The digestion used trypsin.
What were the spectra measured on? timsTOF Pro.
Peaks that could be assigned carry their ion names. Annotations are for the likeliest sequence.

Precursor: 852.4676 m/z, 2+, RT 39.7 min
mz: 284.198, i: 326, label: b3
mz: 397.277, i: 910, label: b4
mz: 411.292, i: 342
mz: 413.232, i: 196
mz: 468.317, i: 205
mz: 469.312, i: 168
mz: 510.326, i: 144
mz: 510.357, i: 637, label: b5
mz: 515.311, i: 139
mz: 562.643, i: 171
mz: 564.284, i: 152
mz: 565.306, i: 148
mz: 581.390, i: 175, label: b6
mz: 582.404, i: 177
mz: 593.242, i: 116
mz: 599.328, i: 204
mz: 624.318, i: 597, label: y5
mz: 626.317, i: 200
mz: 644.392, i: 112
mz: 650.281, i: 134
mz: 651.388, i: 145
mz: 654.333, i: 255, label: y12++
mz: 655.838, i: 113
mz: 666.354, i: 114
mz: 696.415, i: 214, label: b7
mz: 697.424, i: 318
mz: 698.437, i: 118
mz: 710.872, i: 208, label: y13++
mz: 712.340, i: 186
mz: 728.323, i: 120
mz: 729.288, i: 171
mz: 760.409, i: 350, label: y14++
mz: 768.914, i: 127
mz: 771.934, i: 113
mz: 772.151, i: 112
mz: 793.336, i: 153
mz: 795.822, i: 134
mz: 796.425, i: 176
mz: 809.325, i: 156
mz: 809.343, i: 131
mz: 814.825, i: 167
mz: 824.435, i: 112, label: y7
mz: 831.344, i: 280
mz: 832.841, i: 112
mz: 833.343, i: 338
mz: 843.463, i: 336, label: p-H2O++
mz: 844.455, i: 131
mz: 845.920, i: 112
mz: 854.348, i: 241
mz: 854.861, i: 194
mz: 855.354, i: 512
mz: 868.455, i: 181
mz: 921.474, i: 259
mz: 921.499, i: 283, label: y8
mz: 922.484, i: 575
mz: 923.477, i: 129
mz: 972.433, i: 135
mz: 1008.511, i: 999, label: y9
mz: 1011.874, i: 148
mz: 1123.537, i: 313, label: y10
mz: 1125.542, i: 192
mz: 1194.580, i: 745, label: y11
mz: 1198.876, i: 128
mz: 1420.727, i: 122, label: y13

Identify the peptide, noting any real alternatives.
LAVLIADSPISPHTNR
Estimated confidence: secure